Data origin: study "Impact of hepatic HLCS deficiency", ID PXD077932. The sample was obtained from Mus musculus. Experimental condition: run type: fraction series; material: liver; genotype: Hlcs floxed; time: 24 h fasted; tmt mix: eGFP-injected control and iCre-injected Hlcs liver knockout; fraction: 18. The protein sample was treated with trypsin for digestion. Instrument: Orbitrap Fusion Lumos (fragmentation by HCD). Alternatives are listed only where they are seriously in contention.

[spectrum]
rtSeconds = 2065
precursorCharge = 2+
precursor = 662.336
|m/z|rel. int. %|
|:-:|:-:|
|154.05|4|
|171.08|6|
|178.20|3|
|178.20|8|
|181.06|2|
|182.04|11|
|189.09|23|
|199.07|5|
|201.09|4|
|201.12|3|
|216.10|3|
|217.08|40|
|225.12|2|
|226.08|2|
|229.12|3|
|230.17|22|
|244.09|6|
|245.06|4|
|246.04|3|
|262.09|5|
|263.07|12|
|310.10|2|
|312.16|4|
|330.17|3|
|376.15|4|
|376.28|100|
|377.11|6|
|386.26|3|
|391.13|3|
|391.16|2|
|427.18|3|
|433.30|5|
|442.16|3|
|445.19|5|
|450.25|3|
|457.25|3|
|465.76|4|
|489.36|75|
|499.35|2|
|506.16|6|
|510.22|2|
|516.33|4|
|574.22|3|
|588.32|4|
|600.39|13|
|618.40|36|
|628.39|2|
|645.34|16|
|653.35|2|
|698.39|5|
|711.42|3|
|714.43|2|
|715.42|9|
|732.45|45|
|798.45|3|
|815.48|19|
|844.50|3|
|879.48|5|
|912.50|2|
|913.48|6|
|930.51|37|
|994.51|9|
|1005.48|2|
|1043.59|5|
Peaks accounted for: 376.28: y1 +K(+229.16), 489.36: y2 +I, 618.40: y3 +E, 732.45: y4 +N, 879.48: y5 +M(+15.99), 994.51: y6 +D, 217.08: b2 +SE, 330.17: b3 +I, 445.19: b4 +D, 600.39: y3-H2O, 714.43: y4-H2O, 715.42: y4-NH3, 815.48: y5-CH4SO, 930.51: y6-CH4SO, 1043.59: y7-CH4SO, 199.07: b2-H2O, 312.16: b3-H2O, 427.18: b4-H2O, 574.22: b5-H2O, 189.09: a2, 201.12: int(ID-CO), 216.10: int(NE-CO), 226.08: int(NE-H2O), 229.12: int(ID), 244.09: int(NE), 262.09: int(M(+15.99)N), 263.07: int(DM(+15.99)), 376.15: int(IDM(+15.99)), 377.11: int(DM(+15.99)N), 391.13: int(M(+15.99)NE), 506.16: int(DM(+15.99)NE), 230.17: intact tag
Proposed sequence: SEIDM(+15.99)NEIK(+229.16)
Probability correct: 99%
Matched intensity: 80% | Backbone bonds with an ion: 7 of 8 | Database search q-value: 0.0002 | Protein: Annexin A1 (Anxa1, P10107)